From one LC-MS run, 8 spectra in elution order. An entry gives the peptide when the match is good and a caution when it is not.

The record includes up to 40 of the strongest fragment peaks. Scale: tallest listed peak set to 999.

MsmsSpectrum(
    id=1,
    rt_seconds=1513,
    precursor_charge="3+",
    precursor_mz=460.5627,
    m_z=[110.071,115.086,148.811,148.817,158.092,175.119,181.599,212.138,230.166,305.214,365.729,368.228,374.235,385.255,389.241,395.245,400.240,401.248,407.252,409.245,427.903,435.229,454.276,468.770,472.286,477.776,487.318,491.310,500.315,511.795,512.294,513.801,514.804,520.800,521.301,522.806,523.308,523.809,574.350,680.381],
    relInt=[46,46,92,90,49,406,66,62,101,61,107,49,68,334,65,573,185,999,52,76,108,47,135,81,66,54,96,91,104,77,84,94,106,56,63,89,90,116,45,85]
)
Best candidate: (tmtpro)-S(ph)LSRS(ph)PIR
P(correct): 0.75
Alternatives: (tmtpro)-SLS(ph)RS(ph)PIR [0.20]
Peak assignments for the leading candidate:
m/z 175.119: y1
m/z 385.255: y3
m/z 158.092: y1-NH3
m/z 368.228: y3-NH3
m/z 454.276: y4-H3PO4
m/z 487.318: b2-H3PO4
m/z 574.350: b3-H3PO4
m/z 365.729: b4-H3PO4++
m/z 427.903: precursor-H3PO4+++
m/z 305.214: whole tag

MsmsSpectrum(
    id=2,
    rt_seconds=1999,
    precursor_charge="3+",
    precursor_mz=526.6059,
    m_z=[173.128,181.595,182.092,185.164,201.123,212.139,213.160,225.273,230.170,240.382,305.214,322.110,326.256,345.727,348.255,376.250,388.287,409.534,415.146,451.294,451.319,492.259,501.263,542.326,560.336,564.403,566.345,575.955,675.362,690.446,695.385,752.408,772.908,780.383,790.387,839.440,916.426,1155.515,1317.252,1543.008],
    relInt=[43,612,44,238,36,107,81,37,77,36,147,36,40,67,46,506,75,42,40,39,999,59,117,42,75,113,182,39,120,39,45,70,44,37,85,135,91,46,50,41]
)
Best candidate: (tmtpro)-APSDDGS(ph)LK(tmtpro)
P(correct): 0.99
Alternatives: none in contention
Peak assignments:
m/z 451.319: y1
m/z 564.403: y2
m/z 376.250: b1
m/z 560.336: b3
m/z 675.362: b4
m/z 790.387: b5
m/z 690.446: y4-H3PO4
m/z 345.727: y4-H3PO4++
m/z 542.326: b3-H2O
m/z 916.426: b7-H3PO4
m/z 348.255: a1
m/z 415.146: internal PSDD
m/z 305.214: whole tag

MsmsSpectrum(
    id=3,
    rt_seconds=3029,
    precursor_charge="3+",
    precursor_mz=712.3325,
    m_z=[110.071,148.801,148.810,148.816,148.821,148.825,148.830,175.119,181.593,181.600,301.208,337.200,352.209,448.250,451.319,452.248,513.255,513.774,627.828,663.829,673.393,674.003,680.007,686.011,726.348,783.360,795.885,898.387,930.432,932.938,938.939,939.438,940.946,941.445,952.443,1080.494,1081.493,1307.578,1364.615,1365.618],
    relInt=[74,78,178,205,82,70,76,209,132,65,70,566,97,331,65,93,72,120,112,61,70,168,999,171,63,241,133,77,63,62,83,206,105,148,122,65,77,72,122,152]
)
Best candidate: (tmtpro)-RPDHFS(ph)IDGYDSSVR
P(correct): 0.99
Alternatives: none in contention
Peak assignments:
m/z 175.119: y1
m/z 448.250: y4
m/z 783.360: y7
m/z 898.387: y8
m/z 673.393: b3
m/z 337.200: b3++
m/z 1080.494: y10-H3PO4
m/z 1364.615: y12-H3PO4
m/z 513.774: b6-H3PO4++
m/z 627.828: b8-H3PO4++
m/z 110.071: H immonium
m/z 1081.493: y10-H3PO4 iso1
m/z 1365.618: y12-H3PO4 iso1

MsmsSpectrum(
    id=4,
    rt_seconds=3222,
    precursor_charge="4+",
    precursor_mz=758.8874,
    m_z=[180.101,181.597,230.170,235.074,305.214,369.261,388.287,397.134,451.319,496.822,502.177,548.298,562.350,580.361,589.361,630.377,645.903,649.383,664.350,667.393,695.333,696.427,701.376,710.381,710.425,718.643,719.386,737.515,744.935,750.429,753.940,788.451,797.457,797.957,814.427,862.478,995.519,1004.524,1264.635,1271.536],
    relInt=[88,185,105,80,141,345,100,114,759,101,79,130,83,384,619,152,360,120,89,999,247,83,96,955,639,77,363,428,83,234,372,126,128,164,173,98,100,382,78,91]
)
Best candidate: (tmtpro)-K(tmtpro)PGTGQLESSES(ph)TDLM(ox)SEK(tmtpro)
P(correct): 0.50
Alternatives: (tmtpro)-K(tmtpro)PGTGQLESSEST(ph)DLM(ox)SEK(tmtpro) [0.30]; (tmtpro)-K(tmtpro)PGTGQLES(ph)SESTDLM(ox)SEK(tmtpro) [0.10]; (tmtpro)-K(tmtpro)PGTGQLESS(ph)ESTDLM(ox)SEK(tmtpro) [0.10]
Peak assignments for the leading candidate:
m/z 451.319: y1
m/z 580.361: y2
m/z 667.393: y3
m/z 814.427: y4
m/z 737.515: b1
m/z 369.261: b1++
m/z 496.822: b4++
m/z 589.361: b6++
m/z 645.903: b7++
m/z 710.425: b8++
m/z 753.940: b9++
m/z 797.457: b10++
m/z 562.350: y2-H2O
m/z 649.383: y3-H2O
m/z 750.429: y4-CH4SO
m/z 744.935: b9-H2O++
m/z 788.451: b10-H2O++
m/z 1004.524: b14-H3PO4++
m/z 235.074: internal M(ox)S
m/z 305.214: whole tag
m/z 797.957: b10++ iso1

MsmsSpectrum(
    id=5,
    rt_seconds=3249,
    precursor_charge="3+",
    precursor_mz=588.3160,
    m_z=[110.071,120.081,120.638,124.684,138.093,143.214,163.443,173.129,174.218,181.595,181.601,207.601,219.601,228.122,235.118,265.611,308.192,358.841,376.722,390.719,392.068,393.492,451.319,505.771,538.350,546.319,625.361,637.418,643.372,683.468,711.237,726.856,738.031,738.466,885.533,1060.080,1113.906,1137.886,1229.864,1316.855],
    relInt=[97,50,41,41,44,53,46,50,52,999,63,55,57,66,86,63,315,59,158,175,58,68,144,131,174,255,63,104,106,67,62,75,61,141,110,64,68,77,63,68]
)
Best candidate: (tmtpro)-TAS(ph)PHFTVSK(tmtpro)
P(correct): 0.85
Alternatives: (tmtpro)-T(ph)ASPHFTVSK(tmtpro) [0.15]
Peak assignments for the leading candidate:
m/z 451.319: y1
m/z 538.350: y2
m/z 637.418: y3
m/z 738.466: y4
m/z 885.533: y5
m/z 546.319: b3-H3PO4
m/z 643.372: b4-H3PO4
m/z 390.719: b5-H3PO4++
m/z 110.071: H immonium
m/z 120.081: F immonium

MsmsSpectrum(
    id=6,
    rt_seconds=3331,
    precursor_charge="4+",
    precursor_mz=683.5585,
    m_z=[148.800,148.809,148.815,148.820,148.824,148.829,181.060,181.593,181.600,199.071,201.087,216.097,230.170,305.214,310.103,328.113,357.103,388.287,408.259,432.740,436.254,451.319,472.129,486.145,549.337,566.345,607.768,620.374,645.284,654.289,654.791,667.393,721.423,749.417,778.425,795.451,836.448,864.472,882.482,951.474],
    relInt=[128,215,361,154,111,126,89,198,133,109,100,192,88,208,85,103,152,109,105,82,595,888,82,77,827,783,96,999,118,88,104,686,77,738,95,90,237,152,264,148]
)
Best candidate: (tmtpro)-MLAESDDS(ph)GDEESVSQTDK(tmtpro)
P(correct): 0.70
Alternatives: (tmtpro)-MLAESDDSGDEES(ph)VSQTDK(tmtpro) [0.20]; (tmtpro)-MLAESDDSGDEESVS(ph)QTDK(tmtpro) [0.10]
Peak assignments for the leading candidate:
m/z 451.319: y1
m/z 566.345: y2
m/z 667.393: y3
m/z 795.451: y4
m/z 882.482: y5
m/z 436.254: b1
m/z 549.337: b2
m/z 620.374: b3
m/z 749.417: b4
m/z 836.448: b5
m/z 951.474: b6
m/z 778.425: y4-NH3
m/z 864.472: y5-H2O
m/z 432.740: y5-H2O++
m/z 408.259: a1
m/z 721.423: a4
m/z 201.087: internal AE
m/z 216.097: internal SQ
m/z 305.214: whole tag

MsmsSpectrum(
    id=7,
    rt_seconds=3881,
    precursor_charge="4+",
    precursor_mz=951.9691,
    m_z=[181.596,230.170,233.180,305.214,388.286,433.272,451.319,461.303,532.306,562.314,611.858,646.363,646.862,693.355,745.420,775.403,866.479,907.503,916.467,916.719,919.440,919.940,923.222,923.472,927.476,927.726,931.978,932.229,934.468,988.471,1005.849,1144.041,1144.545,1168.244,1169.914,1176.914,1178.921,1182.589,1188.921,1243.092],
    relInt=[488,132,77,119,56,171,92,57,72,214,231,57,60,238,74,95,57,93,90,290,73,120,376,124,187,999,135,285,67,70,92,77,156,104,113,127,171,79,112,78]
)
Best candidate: (tmtpro)-QEMPK(tmtpro)PTS(ph)LEHC(cam)EEEVERPTEEK(tmtpro)
P(correct): 0.85
Alternatives: (tmtpro)-QEMPK(tmtpro)PT(ph)SLEHC(cam)EEEVERPTEEK(tmtpro) [0.10]
Peak assignments for the leading candidate:
m/z 451.319: y1
m/z 907.503: y5
m/z 532.306: y6++
m/z 646.363: y8++
m/z 775.403: y10++
m/z 919.940: y12++
m/z 988.471: y13++
m/z 433.272: b1
m/z 562.314: b2
m/z 693.355: b3
m/z 611.858: b5++
m/z 1144.041: y16-H3PO4++
m/z 1243.092: y18-H3PO4++
m/z 745.420: b8-H3PO4++
m/z 866.479: b10-H3PO4++
m/z 927.476: precursor-H3PO4++++
m/z 305.214: whole tag
m/z 646.862: y8++ iso1
m/z 1144.545: y16-H3PO4++ iso1

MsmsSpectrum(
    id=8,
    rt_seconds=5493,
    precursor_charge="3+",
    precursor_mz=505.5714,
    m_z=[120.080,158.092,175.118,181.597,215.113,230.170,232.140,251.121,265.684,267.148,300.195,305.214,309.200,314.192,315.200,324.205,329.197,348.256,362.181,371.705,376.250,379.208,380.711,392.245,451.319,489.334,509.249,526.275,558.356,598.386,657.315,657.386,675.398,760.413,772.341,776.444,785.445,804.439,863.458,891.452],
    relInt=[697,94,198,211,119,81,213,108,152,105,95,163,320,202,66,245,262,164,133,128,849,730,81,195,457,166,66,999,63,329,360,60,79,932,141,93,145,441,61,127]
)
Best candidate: (tmtpro)-AIS(ph)SDMFFGR
P(correct): 0.65
Alternatives: (tmtpro)-AISS(ph)DMFFGR [0.35]
Peak assignments for the leading candidate:
m/z 175.118: y1
m/z 232.140: y2
m/z 379.208: y3
m/z 526.275: y4
m/z 657.315: y5
m/z 772.341: y6
m/z 376.250: b1
m/z 489.334: b2
m/z 158.092: y1-NH3
m/z 215.113: y2-NH3
m/z 362.181: y3-NH3
m/z 181.597: y3-NH3++
m/z 509.249: y4-NH3
m/z 558.356: b3-H3PO4
m/z 760.413: b5-H3PO4
m/z 891.452: b6-H3PO4
m/z 348.256: a1
m/z 120.080: F immonium
m/z 305.214: whole tag

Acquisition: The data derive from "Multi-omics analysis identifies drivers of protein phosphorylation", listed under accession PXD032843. The sample is from Mus musculus. The sample: strain: Collaborative Cross strains (mixed in multiplex); material: heart; treatment: fasted 6 hours; extract: Fe-NTA phosphopeptide enrichment; multiplexed samples: male and female mice of 58 Collaborative Cross strains plus pooled reference. Protein digestion was performed with trypsin. Fragmentation = HCD.